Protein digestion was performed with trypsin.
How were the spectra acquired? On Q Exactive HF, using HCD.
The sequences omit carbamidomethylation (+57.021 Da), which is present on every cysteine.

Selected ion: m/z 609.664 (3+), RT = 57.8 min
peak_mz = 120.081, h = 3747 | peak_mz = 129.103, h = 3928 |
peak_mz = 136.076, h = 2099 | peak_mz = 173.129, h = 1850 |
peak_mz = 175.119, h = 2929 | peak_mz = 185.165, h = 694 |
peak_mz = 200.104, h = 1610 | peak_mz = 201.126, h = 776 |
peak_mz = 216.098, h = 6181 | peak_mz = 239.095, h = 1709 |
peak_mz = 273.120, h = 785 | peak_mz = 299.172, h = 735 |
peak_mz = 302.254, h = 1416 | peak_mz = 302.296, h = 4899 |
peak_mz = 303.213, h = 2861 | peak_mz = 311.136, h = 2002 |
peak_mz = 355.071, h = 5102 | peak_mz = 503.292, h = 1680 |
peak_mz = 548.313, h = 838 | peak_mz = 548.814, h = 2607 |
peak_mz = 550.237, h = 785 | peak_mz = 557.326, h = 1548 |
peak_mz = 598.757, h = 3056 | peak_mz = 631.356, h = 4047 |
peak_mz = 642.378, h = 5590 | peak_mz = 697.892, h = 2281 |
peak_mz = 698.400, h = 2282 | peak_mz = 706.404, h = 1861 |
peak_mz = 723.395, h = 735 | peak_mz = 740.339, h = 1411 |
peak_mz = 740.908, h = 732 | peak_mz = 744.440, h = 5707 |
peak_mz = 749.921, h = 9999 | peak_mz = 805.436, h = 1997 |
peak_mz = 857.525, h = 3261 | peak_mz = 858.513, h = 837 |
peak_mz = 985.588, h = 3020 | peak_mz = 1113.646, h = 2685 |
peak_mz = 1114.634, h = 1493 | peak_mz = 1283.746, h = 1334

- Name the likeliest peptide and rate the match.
  (ac)-ASQSQGIQQLLQAEKR
Confidence in the match: very strong, 99%

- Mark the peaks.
  y1 (175.12) | int. QA (200.10) | int. SQ (216.10) | int. SQG (273.12) | int. QGI (299.17) | y2 (303.21) | b3-H2O (311.14) | y4 (503.29) | y9-H2O^2+ (548.31) | y9-NH3^2+ (548.81) | y9^2+ (557.33) | y5 (631.36) | y11^2+ (642.38) | y12-NH3^2+ (697.89) | y12-NH3^2+ 13C (698.40) | y12^2+ (706.40) | y13-H2O^2+ (740.91) | y6 (744.44) | y13^2+ (749.92) | y14-NH3^2+ (805.44) | y7 (857.53) | y8 (985.59) | y9 (1113.65) | y11 (1283.75)

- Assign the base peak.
  m/z 749.921 is y13^2+: the last 13 residues (SQGIQQLLQAEKR), charge 2+.

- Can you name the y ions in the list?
  y1, y2, y4, y5, y6, y7, y8, y9, y11, y12 and y13.

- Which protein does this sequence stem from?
  V-type proton ATPase subunit G 1 (ATP6V1G1, O75348), residues 2 to 17 (shared; other genes: 1).

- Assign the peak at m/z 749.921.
  Peak m/z 749.921 -> y13^2+: the last 13 residues (SQGIQQLLQAEKR), charge 2+.